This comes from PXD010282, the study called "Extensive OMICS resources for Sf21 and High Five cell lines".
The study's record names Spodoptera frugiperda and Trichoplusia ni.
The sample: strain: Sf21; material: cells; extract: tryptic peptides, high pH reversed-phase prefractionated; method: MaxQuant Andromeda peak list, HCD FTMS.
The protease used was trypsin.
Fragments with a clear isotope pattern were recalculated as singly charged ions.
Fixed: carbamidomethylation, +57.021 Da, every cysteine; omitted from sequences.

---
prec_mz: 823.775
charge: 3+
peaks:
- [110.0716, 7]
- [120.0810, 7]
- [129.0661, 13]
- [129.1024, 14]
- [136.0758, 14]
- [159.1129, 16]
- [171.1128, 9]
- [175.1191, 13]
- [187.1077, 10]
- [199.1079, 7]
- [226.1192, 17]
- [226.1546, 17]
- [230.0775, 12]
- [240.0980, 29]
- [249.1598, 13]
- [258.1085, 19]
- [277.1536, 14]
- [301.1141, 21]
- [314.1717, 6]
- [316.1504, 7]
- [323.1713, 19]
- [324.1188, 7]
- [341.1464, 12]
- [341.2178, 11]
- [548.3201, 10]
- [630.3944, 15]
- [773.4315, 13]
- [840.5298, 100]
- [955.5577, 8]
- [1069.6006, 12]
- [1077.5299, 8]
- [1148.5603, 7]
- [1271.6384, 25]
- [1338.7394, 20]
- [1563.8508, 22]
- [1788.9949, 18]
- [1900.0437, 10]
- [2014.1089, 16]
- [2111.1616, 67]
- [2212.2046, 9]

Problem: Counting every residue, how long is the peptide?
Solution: Length: 22 residues.

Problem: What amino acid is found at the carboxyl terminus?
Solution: R, arginine.

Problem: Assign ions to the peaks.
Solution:
175.1191 → y1
630.3944 → y5
840.5298 → y7
955.5577 → y8
1069.6006 → y9
1338.7394 → y12
1563.8508 → y14
1788.9949 → y16
2014.1089 → y18
2111.1616 → y19
2212.2046 → y20
258.1085 → b2
1900.0437 → y17-NH3
240.0980 → b2-H2O
341.1464 → b3-H2O
171.1128 → internal TP-CO
199.1079 → internal TP
226.1192 → internal PQ
226.1546 → internal PK
230.0775 → internal ND
301.1141 → internal AND
323.1713 → internal PPQ
548.3201 → internal PPQPK

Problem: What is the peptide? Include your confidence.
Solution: EQTPPQPKPQPTANDPITQILR
Confidence: 99%

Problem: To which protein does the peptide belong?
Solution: BAG domain-containing protein Samui isoform X2 (LOC118264804, A0A9R0CY41, Spodoptera frugiperda), residues 372 to 393; it is shared, with other genes numbering 1.

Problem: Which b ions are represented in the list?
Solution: b2.